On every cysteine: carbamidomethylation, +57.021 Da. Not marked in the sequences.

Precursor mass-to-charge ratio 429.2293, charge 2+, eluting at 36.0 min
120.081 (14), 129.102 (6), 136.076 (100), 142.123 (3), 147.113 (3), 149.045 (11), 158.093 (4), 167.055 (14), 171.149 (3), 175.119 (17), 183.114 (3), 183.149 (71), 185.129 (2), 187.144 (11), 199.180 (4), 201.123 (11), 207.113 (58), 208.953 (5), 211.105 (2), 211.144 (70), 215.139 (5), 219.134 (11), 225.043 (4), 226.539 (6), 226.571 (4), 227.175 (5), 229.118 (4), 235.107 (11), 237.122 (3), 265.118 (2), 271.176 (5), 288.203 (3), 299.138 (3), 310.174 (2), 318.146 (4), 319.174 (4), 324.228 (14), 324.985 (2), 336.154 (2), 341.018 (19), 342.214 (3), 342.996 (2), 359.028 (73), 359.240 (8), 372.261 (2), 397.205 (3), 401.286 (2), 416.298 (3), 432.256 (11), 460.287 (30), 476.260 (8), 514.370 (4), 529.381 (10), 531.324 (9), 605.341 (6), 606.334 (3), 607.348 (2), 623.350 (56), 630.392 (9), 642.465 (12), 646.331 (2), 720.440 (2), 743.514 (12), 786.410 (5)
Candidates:
* AYYTALR (99%)
Modifications: none
Calculated monoisotopic mass: 856.4443 Da
Intensity explained: 39%
Backbone bonds with an ion: 6 of 6
Source protein: Peptidase S8 (CBS1_04240, A0ABX5QRB4)
Location: 543-549
Organism: Fervidobacterium changbaicum
Observed mass: 856.444 Da
Fragment ions:
- 175.12: y1
- 288.20: y2
- 359.24: y3
- 460.29: y4
- 623.35: y5
- 786.41: y6
- 235.11: b2
- 158.09: y1-NH3
- 271.18: y2-NH3
- 342.21: y3-NH3
- 605.34: y5-H2O
- 207.11: a2
- 318.15: YTA-H2O internal
- 336.15: YTA internal
- 136.08: immonium Y

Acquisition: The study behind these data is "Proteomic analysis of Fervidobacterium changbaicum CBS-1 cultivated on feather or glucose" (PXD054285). Organism: Fervidobacterium changbaicum. Conditions of this sample: strain: CBS-1; genome: CP026721. The proteins underwent trypsin digestion. What were the spectra measured on? Orbitrap Exploris 480.